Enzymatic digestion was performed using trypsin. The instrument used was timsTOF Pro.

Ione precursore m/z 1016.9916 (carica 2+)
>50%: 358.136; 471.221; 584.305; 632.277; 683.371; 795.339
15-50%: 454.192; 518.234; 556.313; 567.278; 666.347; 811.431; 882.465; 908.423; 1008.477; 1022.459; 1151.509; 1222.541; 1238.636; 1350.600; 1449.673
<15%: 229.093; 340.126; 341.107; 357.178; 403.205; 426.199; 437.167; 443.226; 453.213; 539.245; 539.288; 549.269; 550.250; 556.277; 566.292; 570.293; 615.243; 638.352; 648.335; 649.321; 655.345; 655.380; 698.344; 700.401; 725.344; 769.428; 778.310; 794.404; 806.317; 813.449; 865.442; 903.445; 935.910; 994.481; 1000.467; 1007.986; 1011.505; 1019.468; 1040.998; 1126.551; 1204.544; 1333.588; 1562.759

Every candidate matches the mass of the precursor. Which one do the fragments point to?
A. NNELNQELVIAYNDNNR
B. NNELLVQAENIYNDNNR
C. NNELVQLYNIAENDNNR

Answer: B (NNELLVQAENIYNDNNR). Matched b and y fragment ions: 9 for A, 21 for B and 11 for C.

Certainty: secure, 99%
Peak assignments: 403.205 = y3; 518.234 = y4; 632.277 = y5; 795.339 = y6; 908.423 = y7; 1022.459 = y8; 1151.509 = y9; 1222.541 = y10; 1350.600 = y11; 1449.673 = y12; 725.344 = y12^2+; 1562.759 = y13; 229.093 = b2; 358.136 = b3; 471.221 = b4; 584.305 = b5; 683.371 = b6; 811.431 = b7; 882.465 = b8; 1011.505 = b9; 1238.636 = b11; 615.243 = y5-NH3; 778.310 = y6-NH3; 1204.544 = y10-H2O; 1333.588 = y11-NH3; 340.126 = b3-H2O; 341.107 = b3-NH3; 453.213 = b4-H2O; 454.192 = b4-NH3; 566.292 = b5-H2O; 567.278 = b5-NH3; 666.347 = b6-NH3; 794.404 = b7-NH3; 865.442 = b8-NH3; 994.481 = b9-NH3; 443.226 = a4; 556.313 = a5; 655.380 = a6; 1007.986 = precursor-H2O^2+; 1008.477 = precursor-NH3^2+; 357.178 = int. NEL